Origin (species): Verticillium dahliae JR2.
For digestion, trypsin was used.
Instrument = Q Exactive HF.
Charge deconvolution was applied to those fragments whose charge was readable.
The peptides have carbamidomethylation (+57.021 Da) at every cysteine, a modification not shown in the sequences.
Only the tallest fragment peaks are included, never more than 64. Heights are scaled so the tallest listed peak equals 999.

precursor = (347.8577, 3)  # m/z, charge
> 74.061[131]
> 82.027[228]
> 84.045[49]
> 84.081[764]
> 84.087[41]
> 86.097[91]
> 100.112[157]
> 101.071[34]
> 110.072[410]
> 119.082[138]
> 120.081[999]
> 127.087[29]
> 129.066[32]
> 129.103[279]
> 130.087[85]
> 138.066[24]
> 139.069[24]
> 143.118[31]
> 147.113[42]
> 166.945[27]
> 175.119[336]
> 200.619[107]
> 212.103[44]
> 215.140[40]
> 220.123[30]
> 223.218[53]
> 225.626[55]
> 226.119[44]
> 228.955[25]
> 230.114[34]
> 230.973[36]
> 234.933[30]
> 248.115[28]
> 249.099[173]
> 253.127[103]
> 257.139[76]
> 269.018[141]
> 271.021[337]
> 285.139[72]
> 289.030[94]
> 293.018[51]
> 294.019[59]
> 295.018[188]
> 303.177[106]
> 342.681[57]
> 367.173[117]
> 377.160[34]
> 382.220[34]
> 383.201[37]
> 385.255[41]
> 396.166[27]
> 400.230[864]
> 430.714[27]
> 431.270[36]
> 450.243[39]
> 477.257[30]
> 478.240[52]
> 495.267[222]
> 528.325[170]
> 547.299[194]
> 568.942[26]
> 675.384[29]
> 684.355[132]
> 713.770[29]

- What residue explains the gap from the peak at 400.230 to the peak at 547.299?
  gap=147.069; residue=phenylalanine (F); residue mass=147.068

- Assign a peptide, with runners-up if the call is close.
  {"KTQHFPQR": 0.99}

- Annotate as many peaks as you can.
  74.061: immonium T
84.045: immonium Q-NH3
84.081: immonium K-NH3
101.071: immonium Q
110.072: immonium H
120.081: immonium F
175.119: y1
200.619: y3++
212.103: internal TQ-H2O
226.119: internal PQ
230.114: internal TQ
303.177: y2
342.681: y5++
367.173: internal TQH
382.220: y3-H2O
383.201: y3-NH3
400.230: y3
477.257: b4-H2O
478.240: b4-NH3
495.267: b4
547.299: y4
684.355: y5